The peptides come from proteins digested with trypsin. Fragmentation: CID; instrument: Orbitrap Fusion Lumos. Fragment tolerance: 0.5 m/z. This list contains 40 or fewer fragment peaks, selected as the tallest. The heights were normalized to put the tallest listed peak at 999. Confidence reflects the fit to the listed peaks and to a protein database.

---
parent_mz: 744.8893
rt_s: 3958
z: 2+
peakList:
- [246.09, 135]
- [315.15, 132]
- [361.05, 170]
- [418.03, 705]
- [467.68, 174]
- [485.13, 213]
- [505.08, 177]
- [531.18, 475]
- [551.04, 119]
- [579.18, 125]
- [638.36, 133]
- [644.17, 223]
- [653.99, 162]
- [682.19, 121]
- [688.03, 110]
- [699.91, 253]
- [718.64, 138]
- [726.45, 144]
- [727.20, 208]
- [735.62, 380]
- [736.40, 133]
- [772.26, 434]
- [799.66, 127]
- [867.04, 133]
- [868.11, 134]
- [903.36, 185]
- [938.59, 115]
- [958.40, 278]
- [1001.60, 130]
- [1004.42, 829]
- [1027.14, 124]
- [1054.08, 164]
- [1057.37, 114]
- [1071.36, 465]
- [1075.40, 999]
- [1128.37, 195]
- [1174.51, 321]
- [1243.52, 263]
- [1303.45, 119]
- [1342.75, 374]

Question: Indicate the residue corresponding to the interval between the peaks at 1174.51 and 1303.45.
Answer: The two peaks differ by 128.94; this matches glutamate (E), residue mass 129.04.

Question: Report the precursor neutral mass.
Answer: Using (m/z − 1.00728) × 2, the mass is 1487.764 Da.

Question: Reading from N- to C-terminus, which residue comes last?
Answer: It is lysine (K).

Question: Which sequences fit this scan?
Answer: ANEVATMQIIGDVK
ID confidence: 99%
Other possibilities: none in contention

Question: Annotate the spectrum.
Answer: 246.09 is y2 | 315.15 is b3 | 361.05 is y3 | 418.03 is y4 | 485.13 is b5 | 531.18 is y5 | 644.17 is y6 | 735.62 is precursor-18^2 | 772.26 is y7 | 903.36 is y8 | 958.40 is b9 | 1004.42 is y9 | 1057.37 is y10-18 | 1071.36 is b10 | 1075.40 is y10 | 1128.37 is b11 | 1174.51 is y11 | 1243.52 is b12 | 1303.45 is y12 | 1342.75 is b13

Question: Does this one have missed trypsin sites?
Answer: There are none.